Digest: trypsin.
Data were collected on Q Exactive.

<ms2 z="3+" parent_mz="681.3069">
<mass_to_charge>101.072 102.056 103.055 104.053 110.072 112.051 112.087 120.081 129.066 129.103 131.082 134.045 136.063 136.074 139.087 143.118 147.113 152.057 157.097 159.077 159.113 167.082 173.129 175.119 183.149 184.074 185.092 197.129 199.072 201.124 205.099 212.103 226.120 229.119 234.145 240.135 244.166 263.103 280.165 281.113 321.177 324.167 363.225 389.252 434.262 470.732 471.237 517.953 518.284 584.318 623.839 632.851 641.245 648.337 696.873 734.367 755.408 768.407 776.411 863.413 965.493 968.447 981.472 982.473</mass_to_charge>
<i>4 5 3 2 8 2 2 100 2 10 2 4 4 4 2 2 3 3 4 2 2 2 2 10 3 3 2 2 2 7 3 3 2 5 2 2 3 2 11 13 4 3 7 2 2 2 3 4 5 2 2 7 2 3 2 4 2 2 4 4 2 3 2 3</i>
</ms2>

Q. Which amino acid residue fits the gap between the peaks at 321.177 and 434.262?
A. The separation is 113.085, consistent with leucine or isoleucine (L/I) at residue mass 113.084.

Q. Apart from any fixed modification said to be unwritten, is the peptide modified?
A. Yes. What should be reported: phosphorylation on S8.

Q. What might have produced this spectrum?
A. SVHFLADS(+79.97)EIEGQDLSSK 0.99

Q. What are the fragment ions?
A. y1 = 147.11, y2 = 234.15, y3 = 321.18, y4 = 434.26, y7 = 734.37, y8 = 863.41, b3 = 324.17, b4 = 471.24, b5 = 584.32, y1-H2O = 129.10, b9-H3PO4 = 968.45, a2 = 159.11, int. LS-CO = 173.13, int. LS = 201.12, int. DL = 229.12, imm Q = 101.07, imm E = 102.06, imm H = 110.07, imm F = 120.08

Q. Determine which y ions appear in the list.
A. y1, y2, y3, y4, y7 and y8.

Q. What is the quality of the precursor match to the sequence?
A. The calculated m/z equals 681.3087; accordingly, the error equals -2.6 ppm.

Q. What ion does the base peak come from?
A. Identity of m/z 120.081: imm F - the immonium ion of phenylalanine.